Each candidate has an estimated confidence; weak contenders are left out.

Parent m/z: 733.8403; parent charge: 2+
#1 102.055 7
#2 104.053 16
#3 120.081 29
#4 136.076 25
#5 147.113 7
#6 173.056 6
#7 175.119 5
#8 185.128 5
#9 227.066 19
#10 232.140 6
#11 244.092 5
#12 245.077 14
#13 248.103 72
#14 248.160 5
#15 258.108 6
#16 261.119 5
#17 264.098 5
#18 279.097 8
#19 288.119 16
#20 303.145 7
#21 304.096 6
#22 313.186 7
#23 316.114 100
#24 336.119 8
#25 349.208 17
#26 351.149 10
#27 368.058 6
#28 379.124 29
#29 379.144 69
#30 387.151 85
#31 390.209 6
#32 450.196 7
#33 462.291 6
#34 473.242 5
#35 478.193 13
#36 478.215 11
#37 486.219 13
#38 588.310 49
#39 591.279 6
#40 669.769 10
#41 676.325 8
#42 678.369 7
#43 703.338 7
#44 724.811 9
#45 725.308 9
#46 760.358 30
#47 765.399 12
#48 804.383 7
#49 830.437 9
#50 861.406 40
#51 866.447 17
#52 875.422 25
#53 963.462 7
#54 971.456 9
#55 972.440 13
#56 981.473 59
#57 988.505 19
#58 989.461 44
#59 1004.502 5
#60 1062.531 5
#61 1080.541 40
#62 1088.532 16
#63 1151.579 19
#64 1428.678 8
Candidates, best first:
1. (+43.01)-GFMVQTGDPTGTGR (prob. 99%)
Calculated mass: 1465.6620 Da; Share of listed intensity explained: 38%; Source protein: Peptidyl-prolyl cis-trans isomerase-like 3 (PPIL3, Q9H2H8); Residues: 48-61
Interpreted peaks:
y1 175.119
y2 232.140
y4 390.209
y6 588.310
y7 703.338
y8 760.358
y9 861.406
y10 989.461
y11 1088.532
b2 248.103
b3 379.144
b4 478.215
y5-H2O 473.242
y10-H2O 971.456
y10-NH3 972.440
a3 351.149
Imm-M 104.053
Imm-F 120.081

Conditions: Sample species: Homo sapiens. Recorded for this sample: material: cells; strain: 143B.TK- and its rho0 derivative (mixed); method: SILAC labelling, Q Exactive; silac mix: rho0 cells versus parental 143B.TK- cells. Proteins were proteolysed with trypsin. Precursors were fragmented using HCD.